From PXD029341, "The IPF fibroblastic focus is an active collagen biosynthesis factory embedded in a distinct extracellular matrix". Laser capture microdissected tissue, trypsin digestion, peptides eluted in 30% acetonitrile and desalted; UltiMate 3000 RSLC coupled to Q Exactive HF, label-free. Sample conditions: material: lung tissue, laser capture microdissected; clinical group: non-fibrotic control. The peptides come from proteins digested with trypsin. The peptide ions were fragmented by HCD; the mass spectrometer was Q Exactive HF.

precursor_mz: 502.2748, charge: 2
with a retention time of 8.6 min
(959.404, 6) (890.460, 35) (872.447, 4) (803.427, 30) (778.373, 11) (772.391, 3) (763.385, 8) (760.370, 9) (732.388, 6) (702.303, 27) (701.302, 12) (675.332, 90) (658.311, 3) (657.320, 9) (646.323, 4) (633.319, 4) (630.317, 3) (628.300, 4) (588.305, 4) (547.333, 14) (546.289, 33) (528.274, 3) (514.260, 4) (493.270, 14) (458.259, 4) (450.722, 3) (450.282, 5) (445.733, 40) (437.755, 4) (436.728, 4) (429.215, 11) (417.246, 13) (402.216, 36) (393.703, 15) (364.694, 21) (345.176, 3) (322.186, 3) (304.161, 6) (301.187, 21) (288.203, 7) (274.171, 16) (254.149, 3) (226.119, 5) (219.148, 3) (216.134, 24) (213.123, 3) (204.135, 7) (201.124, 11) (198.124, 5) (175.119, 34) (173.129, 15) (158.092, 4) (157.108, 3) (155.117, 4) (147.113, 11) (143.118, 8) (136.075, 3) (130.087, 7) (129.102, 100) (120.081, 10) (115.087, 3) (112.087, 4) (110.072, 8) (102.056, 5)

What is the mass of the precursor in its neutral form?
Applying (m/z − 1.00728) × 2 yields 1002.535 Da.

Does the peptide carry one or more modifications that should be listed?
No, none.

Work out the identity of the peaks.
y1 +R: 175.119
y2 +E: 304.161
y3 +I: 417.246
y4 +E: 546.289
y5 +E: 675.332
y6 +K: 803.427
y6^2+: 402.216
y7 +S: 890.460
y7^2+: 445.733
b2 +LS: 201.124
b4 +KE: 458.259
y1-H2O: 157.108
y1-NH3: 158.092
y4-H2O: 528.274
y5-H2O: 657.320
y5-NH3: 658.311
y6-NH3^2+: 393.703
y7-H2O: 872.447
y7-H2O^2+: 436.728
a2: 173.129
prec-H2O^2+: 493.270
internal-SK-H2O: 198.124
internal-SK: 216.134
internal-SKE: 345.176
imm E: 102.056
imm R-NH3: 112.087

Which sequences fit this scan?
1) LSKEEIER, probability 99%

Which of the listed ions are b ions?
b2 and b4.